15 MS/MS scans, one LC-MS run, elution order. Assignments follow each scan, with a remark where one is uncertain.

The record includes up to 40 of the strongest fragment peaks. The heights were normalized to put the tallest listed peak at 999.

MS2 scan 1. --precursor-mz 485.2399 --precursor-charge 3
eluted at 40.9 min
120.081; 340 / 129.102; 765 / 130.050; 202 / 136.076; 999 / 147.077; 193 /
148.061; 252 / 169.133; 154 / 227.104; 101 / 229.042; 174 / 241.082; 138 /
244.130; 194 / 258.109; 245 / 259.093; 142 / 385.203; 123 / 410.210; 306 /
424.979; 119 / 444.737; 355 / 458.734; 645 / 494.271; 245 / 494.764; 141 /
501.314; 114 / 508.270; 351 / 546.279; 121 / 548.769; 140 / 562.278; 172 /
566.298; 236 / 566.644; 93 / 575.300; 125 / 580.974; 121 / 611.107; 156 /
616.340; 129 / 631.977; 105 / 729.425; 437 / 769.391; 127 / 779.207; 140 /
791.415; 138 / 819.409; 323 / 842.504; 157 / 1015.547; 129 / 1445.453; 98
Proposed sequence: KGRASDGFPVYQE
ID confidence: probable, 90%
Also possible: none
Molecular formula: C64H96N18O21; Monoisotopic mass: 1452.6997 Da; Matched intensity: 43%; Neutral mass: 1452.698 Da
Ion assignments:
120.08  imm. F
130.05  y1-H2O
136.08  imm. Y
148.06  y1
258.11  y2-H2O
259.09  y2-NH3
410.21  b8^2
458.73  b9^2
508.27  b10^2
791.42  a8
819.41  b8

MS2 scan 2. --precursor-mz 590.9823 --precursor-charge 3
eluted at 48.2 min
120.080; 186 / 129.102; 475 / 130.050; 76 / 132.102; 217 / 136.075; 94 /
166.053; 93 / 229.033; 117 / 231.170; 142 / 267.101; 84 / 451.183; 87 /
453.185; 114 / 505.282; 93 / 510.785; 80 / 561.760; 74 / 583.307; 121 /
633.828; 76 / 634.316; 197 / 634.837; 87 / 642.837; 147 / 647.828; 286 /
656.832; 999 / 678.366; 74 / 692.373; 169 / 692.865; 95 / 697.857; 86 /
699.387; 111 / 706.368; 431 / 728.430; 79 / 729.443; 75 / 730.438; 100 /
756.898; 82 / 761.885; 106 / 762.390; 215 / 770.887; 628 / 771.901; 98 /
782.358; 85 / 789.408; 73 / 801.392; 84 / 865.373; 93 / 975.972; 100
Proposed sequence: KRQAQSPGGVSSEVEVL
ID confidence: probable, 90%
Also possible: none
Molecular formula: C74H127N23O27; Monoisotopic mass: 1769.9272 Da; Matched intensity: 52%; Neutral mass: 1769.925 Da
Ion assignments:
132.10  y1
231.17  y2
505.28  b10^2
583.31  b12-H2O^2
647.83  b13-H2O^2
656.83  b13^2
697.86  b14-NH3^2
699.39  b6
706.37  b14^2
761.89  b15-H2O^2
762.39  y7
770.89  b15^2

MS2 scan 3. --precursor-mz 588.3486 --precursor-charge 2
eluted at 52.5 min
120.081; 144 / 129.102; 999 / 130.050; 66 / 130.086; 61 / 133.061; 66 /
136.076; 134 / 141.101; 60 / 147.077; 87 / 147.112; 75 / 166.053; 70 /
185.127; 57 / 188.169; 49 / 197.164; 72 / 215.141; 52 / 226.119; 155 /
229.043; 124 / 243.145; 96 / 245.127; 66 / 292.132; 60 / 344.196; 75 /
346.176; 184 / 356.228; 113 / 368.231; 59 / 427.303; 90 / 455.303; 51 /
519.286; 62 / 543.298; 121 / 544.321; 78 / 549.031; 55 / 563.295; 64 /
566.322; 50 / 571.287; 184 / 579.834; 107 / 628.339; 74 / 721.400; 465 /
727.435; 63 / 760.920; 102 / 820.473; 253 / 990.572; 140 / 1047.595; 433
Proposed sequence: KGGLVGFSRALA
ID confidence: probable, 90%
Also possible: none
Molecular formula: C53H90N16O14; Monoisotopic mass: 1174.6822 Da; Matched intensity: 41%; Neutral mass: 1174.683 Da
Ion assignments:
120.08  imm. F
185.13  y2-H2O
226.12  b3-NH3
243.15  b3
292.13  internal GFS
356.23  b4
427.30  a5
455.30  b5
579.83  precursor-NH3^2
721.40  y7
820.47  y8
990.57  y10
1047.60  y11

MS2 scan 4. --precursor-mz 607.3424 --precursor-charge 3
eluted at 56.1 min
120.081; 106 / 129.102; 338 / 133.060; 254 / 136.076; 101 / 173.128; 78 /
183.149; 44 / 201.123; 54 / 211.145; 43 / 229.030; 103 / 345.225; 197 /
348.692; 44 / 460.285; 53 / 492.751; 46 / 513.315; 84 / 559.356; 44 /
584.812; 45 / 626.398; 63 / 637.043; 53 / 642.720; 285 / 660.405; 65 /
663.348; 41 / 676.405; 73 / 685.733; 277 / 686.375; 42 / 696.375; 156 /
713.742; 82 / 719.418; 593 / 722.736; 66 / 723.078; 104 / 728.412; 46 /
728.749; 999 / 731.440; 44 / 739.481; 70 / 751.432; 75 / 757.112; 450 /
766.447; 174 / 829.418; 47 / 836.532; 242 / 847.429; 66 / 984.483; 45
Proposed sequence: KGTAAFSPSHPLLPLRQ
ID confidence: probable, 90%
Also possible: none
Molecular formula: C83H134N24O22; Monoisotopic mass: 1819.0105 Da; Matched intensity: 14%; Neutral mass: 1819.005 Da
Ion assignments:
120.08  imm. F
492.75  b10^2
513.32  y4
626.40  y5
663.35  b7
739.48  y6
829.42  b9-H2O
836.53  y7
847.43  b9
984.48  b10

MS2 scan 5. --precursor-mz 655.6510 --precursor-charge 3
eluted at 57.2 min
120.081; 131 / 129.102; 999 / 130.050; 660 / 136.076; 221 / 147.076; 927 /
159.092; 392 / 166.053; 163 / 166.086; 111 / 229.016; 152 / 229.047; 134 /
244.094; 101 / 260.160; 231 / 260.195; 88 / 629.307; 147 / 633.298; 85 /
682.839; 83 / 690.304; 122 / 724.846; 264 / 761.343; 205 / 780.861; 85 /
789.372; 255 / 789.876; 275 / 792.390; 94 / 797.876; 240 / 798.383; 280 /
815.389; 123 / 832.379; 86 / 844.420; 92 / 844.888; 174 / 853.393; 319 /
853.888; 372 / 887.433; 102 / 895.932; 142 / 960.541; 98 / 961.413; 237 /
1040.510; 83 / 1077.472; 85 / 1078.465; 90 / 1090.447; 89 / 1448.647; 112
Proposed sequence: KELEEWYARQDEQLQ
ID confidence: probable, 90%
Also possible: none
Molecular formula: C86H129N23O30; Monoisotopic mass: 1963.9276 Da; Matched intensity: 57%; Neutral mass: 1963.931 Da
Ion assignments:
130.05  y1-NH3
136.08  imm. Y
147.08  y1
159.09  imm. W
244.09  internal QD
260.16  y2
629.31  b5
724.85  b11^2
780.86  b12-NH3^2
789.37  b12^2
789.88  b12^2+i
815.39  b6
844.89  b13-NH3^2
853.39  b13^2
853.89  b13^2+i
961.41  b7-NH3
1448.65  y11-NH3

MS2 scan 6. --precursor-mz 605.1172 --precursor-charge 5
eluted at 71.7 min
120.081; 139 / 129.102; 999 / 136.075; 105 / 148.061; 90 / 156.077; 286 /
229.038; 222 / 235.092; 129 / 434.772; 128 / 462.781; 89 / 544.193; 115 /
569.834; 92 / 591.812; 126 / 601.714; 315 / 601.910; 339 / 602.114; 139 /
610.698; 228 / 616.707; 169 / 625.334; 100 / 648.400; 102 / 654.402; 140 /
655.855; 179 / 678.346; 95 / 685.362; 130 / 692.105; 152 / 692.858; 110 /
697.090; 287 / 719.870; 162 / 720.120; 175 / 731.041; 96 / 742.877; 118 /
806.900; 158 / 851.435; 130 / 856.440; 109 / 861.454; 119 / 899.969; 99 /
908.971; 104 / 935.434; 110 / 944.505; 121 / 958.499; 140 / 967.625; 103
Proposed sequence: KQTLENERGELANEVKVLLQGKGDSEH
ID confidence: uncertain, 60%
Also possible: none
Neutral mass: 3020.550 Da
Ion assignments:
120.08  b2-H2O^2
156.08  y1
544.19  y5
591.81  y11^2
601.71  precursor-NH3^5
601.91  precursor-NH3^5+i
602.11  precursor-NH3^5+2i
655.86  y12^2
685.36  b12^2
806.90  b14^2
856.44  b15^2

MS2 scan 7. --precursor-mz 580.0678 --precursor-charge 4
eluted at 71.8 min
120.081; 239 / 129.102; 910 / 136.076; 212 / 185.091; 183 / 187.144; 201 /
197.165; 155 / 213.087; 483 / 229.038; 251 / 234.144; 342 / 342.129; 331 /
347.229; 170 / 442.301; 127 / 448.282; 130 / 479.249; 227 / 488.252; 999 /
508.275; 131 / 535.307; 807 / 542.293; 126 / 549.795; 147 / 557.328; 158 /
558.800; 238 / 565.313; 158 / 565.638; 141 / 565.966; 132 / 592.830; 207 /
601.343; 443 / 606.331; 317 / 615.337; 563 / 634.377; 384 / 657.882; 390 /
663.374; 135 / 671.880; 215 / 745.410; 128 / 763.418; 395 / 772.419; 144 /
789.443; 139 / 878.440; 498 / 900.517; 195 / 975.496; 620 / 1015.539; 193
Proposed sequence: KLSLDNTKDTLLPDEVSTLSK
ID confidence: secure, 99%
Also possible: none
Molecular formula: C100H173N25O37; Monoisotopic mass: 2316.2424 Da; Matched intensity: 79%; Neutral mass: 2316.242 Da
Ion assignments:
129.10  y1-H2O
185.09  internal PD-CO
213.09  internal PD
234.14  y2
342.13  internal PDE
347.23  y3
442.30  b4
479.25  y9-H2O^2
488.25  y9^2
508.28  b9^2
535.31  y5
549.80  b10-H2O^2
557.33  b5
558.80  b10^2
601.34  y11^2
606.33  b11-H2O^2
615.34  b11^2
634.38  y6
663.37  b12-NH3^2
671.88  b12^2
745.41  y7-H2O
763.42  y7
772.42  b7
878.44  y8
900.52  b8
975.50  y9
1015.54  b9

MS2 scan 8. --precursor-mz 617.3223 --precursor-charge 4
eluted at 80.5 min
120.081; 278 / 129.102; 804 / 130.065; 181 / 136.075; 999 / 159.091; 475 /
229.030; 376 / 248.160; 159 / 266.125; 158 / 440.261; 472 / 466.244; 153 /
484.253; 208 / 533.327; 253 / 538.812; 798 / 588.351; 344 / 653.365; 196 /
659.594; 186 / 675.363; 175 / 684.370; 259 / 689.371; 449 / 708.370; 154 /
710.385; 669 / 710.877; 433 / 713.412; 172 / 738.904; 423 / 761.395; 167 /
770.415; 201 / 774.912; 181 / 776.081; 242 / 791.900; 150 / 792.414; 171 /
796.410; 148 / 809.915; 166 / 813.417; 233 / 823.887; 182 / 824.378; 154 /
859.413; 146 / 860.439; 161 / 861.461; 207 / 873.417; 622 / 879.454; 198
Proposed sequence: KKHQILEQAVEDYAETVHQLS
ID confidence: probable, 90%
Also possible: none
Molecular formula: C108H172N30O36; Monoisotopic mass: 2465.2551 Da; Matched intensity: 37%; Neutral mass: 2465.260 Da
Ion assignments:
129.10  b2^2
136.08  imm. Y
466.24  y4-H2O
484.25  y4
538.81  b9^2
588.35  b10^2
684.37  y6
710.39  b12^2
813.42  y7

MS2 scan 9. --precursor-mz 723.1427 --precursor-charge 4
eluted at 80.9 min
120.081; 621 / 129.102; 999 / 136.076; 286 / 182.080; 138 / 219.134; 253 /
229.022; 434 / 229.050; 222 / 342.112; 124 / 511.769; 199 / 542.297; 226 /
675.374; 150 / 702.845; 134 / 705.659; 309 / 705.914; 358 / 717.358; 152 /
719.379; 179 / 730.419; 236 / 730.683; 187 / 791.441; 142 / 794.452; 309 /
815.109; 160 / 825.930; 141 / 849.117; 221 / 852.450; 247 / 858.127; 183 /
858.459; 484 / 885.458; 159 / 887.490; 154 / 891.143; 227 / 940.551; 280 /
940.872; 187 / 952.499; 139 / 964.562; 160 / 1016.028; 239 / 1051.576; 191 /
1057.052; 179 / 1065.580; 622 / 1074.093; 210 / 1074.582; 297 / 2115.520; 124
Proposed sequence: KKFAEAFEAIPRALAENSGVKANEVIS
ID confidence: probable, 90%
Also possible: none
Molecular formula: C129H209N35O40; Monoisotopic mass: 2888.5396 Da; Matched intensity: 44%; Neutral mass: 2888.542 Da
Ion assignments:
120.08  imm. F
129.10  b2^2
219.13  y2
511.77  b9^2
675.37  b6
730.42  b13^2
815.11  b23^3
858.13  b24^3
858.46  b24^3+i
891.14  b25^3
1016.03  b19^2
1057.05  b20-NH3^2
1065.58  b20^2

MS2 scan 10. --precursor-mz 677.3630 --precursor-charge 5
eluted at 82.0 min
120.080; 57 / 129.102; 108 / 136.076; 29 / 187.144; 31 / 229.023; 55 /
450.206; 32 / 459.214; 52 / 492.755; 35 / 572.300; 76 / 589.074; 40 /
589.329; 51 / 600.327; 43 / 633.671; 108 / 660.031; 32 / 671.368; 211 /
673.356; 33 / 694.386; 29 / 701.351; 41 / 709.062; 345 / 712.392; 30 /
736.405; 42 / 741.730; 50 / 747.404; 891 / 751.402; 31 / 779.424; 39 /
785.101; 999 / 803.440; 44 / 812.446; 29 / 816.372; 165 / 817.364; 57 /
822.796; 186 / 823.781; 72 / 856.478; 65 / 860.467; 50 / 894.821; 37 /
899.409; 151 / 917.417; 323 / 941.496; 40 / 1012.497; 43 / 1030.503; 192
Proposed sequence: KGLGTDEDTIIDIITHRSNVQRQQIRQTF
ID confidence: probable, 90%
Also possible: none
Molecular formula: C144H240N46O48; Monoisotopic mass: 3381.7753 Da; Matched intensity: 82%; Neutral mass: 3381.779 Da
Ion assignments:
120.08  imm. F
450.21  b9-H2O^2
459.21  b9^2
572.30  b6
633.67  y15^3
671.37  y16^3
673.36  a7
701.35  b7
709.06  y17^3
747.40  y18^3
785.10  y19^3
816.37  b8
822.80  y20^3
856.48  y21^3
894.82  y22^3
899.41  b9-H2O
917.42  b9
941.50  y15-NH3^2
1012.50  b10-H2O
1030.50  b10

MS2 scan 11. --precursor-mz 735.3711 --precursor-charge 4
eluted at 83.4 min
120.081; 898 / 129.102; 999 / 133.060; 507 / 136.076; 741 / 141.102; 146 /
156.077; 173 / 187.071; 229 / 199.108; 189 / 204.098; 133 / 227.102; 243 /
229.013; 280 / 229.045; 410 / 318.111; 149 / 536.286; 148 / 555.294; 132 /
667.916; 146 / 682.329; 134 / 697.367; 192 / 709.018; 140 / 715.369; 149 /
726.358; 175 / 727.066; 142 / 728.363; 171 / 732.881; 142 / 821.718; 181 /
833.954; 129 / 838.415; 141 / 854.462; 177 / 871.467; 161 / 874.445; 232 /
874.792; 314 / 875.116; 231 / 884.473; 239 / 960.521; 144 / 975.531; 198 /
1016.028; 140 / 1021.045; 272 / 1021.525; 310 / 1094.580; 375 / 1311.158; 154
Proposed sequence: KKDLFEEKITHSPLTIC[Carbamidomethyl]FPEYTGAN
ID confidence: probable, 90%
Also possible: none
Molecular formula: C133H204N32O41S; Monoisotopic mass: 2937.4582 Da; Matched intensity: 49%; Neutral mass: 2937.455 Da
Ion assignments:
120.08  imm. F
129.10  b2^2
133.06  y1
136.08  imm. Y
187.07  y2-NH3
199.11  internal PE-CO
204.10  y2
227.10  internal PE
833.95  b14^2
884.47  b15^2
1021.05  b17^2
1094.58  b18^2

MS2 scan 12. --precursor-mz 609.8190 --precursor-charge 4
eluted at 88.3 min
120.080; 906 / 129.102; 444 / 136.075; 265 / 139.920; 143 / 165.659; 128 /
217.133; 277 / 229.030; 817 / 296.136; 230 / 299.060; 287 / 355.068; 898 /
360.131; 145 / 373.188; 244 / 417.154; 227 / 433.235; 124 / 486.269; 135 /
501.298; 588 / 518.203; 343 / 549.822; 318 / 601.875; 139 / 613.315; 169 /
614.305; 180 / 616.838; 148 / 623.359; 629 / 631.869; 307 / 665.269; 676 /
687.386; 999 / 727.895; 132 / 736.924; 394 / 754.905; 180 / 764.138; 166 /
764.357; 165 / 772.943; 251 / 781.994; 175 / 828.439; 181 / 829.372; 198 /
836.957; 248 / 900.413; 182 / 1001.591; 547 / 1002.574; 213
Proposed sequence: KIQRFLSQPFQVAEVFTGHM[Oxidation]G
ID confidence: secure, 99%
Also possible: none
Molecular formula: C111H170N30O30S; Monoisotopic mass: 2435.2420 Da; Matched intensity: 52%; Neutral mass: 2435.247 Da
Ion assignments:
120.08  imm. F
296.14  y3-CH4SO
360.13  y3
373.19  internal QPF
417.15  y4
501.30  b8^2
518.20  y5
549.82  b9^2
623.36  b10^2
665.27  y6
687.39  b11^2
736.92  b12^2
828.44  b14-NH3^2
836.96  b14^2
1001.59  b8

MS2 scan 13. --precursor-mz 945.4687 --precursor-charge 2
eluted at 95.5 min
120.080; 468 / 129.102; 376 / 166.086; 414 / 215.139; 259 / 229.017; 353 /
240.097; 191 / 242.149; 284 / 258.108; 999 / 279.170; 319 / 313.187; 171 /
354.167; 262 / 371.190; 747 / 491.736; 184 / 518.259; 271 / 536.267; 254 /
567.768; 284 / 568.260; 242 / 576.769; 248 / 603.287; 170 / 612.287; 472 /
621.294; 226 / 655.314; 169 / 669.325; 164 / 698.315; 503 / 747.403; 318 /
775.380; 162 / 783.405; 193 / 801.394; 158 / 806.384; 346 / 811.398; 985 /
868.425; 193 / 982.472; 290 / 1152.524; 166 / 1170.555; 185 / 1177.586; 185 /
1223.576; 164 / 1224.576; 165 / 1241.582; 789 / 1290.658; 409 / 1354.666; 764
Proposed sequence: KM[Oxidation]SSTFIGNSTAIQELF
ID confidence: secure, 99%
Also possible: none
Molecular formula: C83H132N20O28S; Monoisotopic mass: 1888.9241 Da; Matched intensity: 82%; Neutral mass: 1888.923 Da
Ion assignments:
120.08  imm. F
166.09  y1
240.10  internal QE-H2O
242.15  internal IQ
258.11  internal QE
279.17  y2
313.19  internal AIQ
371.19  internal IQE
491.74  b9^2
518.26  y4-H2O
536.27  y4
576.77  b11-H2O^2
612.29  b12-H2O^2
621.29  b12^2
669.33  b13-NH3^2
698.32  b6
747.40  b7-CH4SO
783.41  a7
806.38  b15^2
811.40  b7
868.43  b8
982.47  b9
1152.52  b11-H2O
1170.56  b11
1177.59  b12-CH4SO
1223.58  b12-H2O
1224.58  b12-H2O+i
1241.58  b12
1290.66  b13-CH4SO
1354.67  b13

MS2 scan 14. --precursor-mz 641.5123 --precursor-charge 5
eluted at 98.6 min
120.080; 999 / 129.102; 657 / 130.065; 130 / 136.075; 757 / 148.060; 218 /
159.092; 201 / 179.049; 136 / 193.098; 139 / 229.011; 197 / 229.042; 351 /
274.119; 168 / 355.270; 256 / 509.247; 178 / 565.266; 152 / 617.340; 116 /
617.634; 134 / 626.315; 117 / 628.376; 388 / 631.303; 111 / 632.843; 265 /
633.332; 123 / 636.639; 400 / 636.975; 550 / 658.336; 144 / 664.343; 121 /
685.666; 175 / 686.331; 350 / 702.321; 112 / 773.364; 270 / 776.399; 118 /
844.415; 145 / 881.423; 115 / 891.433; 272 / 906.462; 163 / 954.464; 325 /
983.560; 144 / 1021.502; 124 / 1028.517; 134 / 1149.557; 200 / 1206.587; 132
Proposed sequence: KLISWYDNEFGYSNRVVDLMAHMASKE
ID confidence: secure, 99%
Also possible: none
Molecular formula: C143H215N37O43S2; Monoisotopic mass: 3202.5216 Da; Matched intensity: 59%; Neutral mass: 3202.525 Da
Ion assignments:
120.08  imm. F
136.08  imm. Y
148.06  y1
159.09  imm. W
274.12  internal SW
355.27  b3
509.25  y9^2
565.27  y5
617.63  y16^3
628.38  b5
636.64  y17^3
636.98  y17^3+i
685.67  y18^3
702.32  y6
773.36  y7
844.42  y15^2
906.46  b7
954.46  y17^2
1149.56  b9

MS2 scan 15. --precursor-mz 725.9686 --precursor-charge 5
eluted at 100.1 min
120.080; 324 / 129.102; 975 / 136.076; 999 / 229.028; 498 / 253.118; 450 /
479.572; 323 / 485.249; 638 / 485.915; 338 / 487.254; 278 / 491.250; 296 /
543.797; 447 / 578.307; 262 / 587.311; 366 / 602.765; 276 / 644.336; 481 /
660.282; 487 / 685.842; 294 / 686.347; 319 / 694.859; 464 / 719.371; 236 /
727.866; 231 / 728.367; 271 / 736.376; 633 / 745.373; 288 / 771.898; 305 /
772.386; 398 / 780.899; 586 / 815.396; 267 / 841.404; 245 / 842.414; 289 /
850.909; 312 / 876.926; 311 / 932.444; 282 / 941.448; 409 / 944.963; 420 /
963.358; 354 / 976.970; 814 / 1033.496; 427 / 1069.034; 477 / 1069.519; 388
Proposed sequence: KVQRAVC[Carbamidomethyl]MLSNTTAIAEAWARLDHKFDLM[Oxidation]YA
ID confidence: probable, 90%
Also possible: none
Molecular formula: C159H253N45O46S3; Monoisotopic mass: 3624.8003 Da; Matched intensity: 62%; Neutral mass: 3624.807 Da
Ion assignments:
120.08  imm. F
136.08  imm. Y
253.12  y2
487.25  b8^2
543.80  b9^2
578.31  b10-H2O^2
587.31  b10^2
644.34  b11^2
685.84  b12-H2O^2
686.35  b12-NH3^2
694.86  b12^2
736.38  b13-H2O^2
745.37  b13^2
771.90  b14-H2O^2
772.39  b14-NH3^2
780.90  b14^2
841.40  y13^2
876.93  y14^2
932.44  y15-H2O^2
941.45  y15^2
944.96  y16-CH4SO^2
976.97  y16^2
1033.50  y17^2
1069.03  y18^2

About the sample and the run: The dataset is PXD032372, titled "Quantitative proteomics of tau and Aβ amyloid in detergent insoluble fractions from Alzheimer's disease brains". The sample under study is from Homo sapiens. The sample: material: frontal cortex; clinical group: Alzheimer's disease. Peptides were generated by digestion with Lys-N. Instrument used: Orbitrap Eclipse. Fragmentation used: HCD.